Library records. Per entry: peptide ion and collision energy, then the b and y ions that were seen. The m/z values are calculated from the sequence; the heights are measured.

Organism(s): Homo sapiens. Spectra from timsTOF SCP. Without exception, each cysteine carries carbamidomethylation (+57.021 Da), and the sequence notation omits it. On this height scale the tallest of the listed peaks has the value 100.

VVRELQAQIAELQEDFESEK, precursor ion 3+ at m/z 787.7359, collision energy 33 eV
276.155	26	y2
355.245	56	b3
363.187	100	y3
398.737	69	b7^2
462.767	71	b8^2
492.230	57	y4
506.217	53	y8^2
519.309	73	b9^2
554.827	94	b10^2
562.759	56	y9^2
597.372	43	b5
619.349	65	b11^2
627.280	43	y10^2
639.298	66	y5
662.799	49	y11^2
675.891	52	b12^2
719.341	52	y12^2
725.430	49	b6
739.920	59	b13^2
754.325	21	y6
783.370	57	y13^2
796.468	49	b7
804.441	59	b14^2
883.368	43	y7
924.526	33	b8
935.489	61	b16^2
1000.010	56	b17^2
1011.427	47	y8
1037.610	47	b9
1108.047	62	b19^2
1124.511	30	y9
1131.566	49	y19^2
1237.690	32	b11

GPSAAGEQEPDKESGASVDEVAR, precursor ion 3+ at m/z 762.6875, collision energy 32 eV
313.151	77	b4
384.188	36	b5
441.209	100	b6
474.267	50	y4
589.294	23	y5
648.789	7	b13^2
688.362	29	y6
692.305	48	b14^2
730.355	71	y14^2
756.334	89	b16^2
775.394	39	y7
794.876	45	y15^2
799.850	72	b17^2
827.353	60	b9
903.453	14	y9
951.937	70	y18^2
987.456	89	y19^2
990.485	31	y10
1066.491	99	y21^2

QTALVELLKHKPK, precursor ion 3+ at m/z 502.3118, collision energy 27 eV
230.114	43	b2
244.166	40	y2
432.295	22	y7^2
496.816	51	y8^2
509.319	52	y4
546.350	100	y9^2
602.892	67	y10^2
631.385	84	b11^2
637.414	46	y5
638.411	31	y11^2
679.911	69	b12^2
688.935	31	y12^2
750.498	41	y6
863.583	58	y7